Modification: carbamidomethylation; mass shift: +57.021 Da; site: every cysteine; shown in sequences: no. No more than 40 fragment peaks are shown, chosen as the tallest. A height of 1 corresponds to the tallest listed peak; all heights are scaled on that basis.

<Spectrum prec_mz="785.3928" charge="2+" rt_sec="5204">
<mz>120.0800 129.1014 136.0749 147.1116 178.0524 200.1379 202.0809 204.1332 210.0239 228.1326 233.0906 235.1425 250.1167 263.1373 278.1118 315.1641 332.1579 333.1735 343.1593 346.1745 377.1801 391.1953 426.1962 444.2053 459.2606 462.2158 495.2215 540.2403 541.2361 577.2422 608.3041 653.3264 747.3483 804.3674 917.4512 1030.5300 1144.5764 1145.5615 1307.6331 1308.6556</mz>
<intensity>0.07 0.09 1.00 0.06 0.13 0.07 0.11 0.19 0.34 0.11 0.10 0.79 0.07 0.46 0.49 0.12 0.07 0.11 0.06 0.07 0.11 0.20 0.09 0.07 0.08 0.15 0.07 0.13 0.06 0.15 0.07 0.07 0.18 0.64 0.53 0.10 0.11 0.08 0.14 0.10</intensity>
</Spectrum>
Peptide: YVYNIIGGLDEEGK - 99%
Chemical formula: C71H108N16O24 | Error: -0.8 ppm | Intensity explained: 82% | Cleavages seen: 11 of 13 | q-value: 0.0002 | Protein: Proteasome subunit beta type-1 (PSMB1, P20618) | Taxon: Homo sapiens | Neutral mass: 1568.771 Da | Peptide ends: one end was not made by the enzyme
Assigned peaks: 136.0749 -> imm. Y, 235.1425 -> a2, 804.3674 -> y8, 917.4512 -> y9, 278.1118 -> int YN, 263.1373 -> b2, 391.1953 -> int YNI, 204.1332 -> y2, 747.3483 -> y7, 462.2158 -> y4, 577.2422 -> y5, 1307.6331 -> y12, 540.2403 -> b4, 315.1641 -> y3-H2O, 1144.5764 -> y11, 377.1801 -> int VYN, 333.1735 -> y3, 228.1326 -> int NI, 1030.5300 -> y10, 129.1014 -> y1-H2O, 426.1962 -> b3, 200.1379 -> int NI-CO, 250.1167 -> int YN-CO, 444.2053 -> y4-H2O, 653.3264 -> b5, 147.1116 -> y1, 343.1593 -> int GGLD

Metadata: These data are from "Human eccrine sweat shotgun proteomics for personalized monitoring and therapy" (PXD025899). The origin of the sample is Homo sapiens. Sample conditions: run type: pooled QC. Proteolytic enzyme: trypsin. Instrument: Q Exactive Plus (fragmentation by HCD).